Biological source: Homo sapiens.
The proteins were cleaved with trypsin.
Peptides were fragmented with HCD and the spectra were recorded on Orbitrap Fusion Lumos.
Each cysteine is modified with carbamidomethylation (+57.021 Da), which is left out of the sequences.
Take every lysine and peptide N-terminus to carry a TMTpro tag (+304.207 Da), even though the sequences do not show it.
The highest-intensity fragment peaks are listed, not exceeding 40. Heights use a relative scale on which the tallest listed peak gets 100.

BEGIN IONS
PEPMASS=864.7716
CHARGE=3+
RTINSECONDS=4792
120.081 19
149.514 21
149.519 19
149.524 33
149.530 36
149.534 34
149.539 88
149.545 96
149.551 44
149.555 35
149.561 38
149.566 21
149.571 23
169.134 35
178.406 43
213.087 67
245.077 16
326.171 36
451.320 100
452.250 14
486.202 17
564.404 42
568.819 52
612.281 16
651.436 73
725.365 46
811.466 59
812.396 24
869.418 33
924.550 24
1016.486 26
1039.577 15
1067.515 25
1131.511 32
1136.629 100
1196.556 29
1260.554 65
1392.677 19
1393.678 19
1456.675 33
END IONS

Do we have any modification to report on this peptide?
Yes. Reportable: oxidation on M1.

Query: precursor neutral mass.
Evaluating 3 × (m/z − 1.00728) gives 2591.293 Da.

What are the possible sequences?
M[+15.9949]CISGFDEPVPDLCSLK
ID confidence: confident

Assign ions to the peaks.
120.081 (Imm-F), 213.087 (PD internal), 245.077 (DE internal), 326.171 (EPV internal), 451.320 (y1), 452.250 (b1), 486.202 (PDLC internal), 564.404 (y2), 568.819 (y7^2), 612.281 (b2), 651.436 (y3), 725.365 (b3), 811.466 (y4), 812.396 (b4), 869.418 (b5), 924.550 (y5), 1016.486 (b6), 1039.577 (y6), 1067.515 (b7-CH4SO), 1131.511 (b7), 1136.629 (y7), 1196.556 (b8-CH4SO), 1260.554 (b8), 1392.677 (b10-CH4SO), 1393.678 (b10-CH4SO+i), 1456.675 (b10)

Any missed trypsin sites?
The peptide contains none.

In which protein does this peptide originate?
tRNA-splicing endonuclease subunit Sen54 (TSEN54, Q7Z6J9), residues 473 to 489.

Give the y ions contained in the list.
y1, y2, y3, y4, y5, y6 and y7.

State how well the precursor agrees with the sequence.
The theoretical m/z is 864.7716, which gives an error of 0.0 ppm.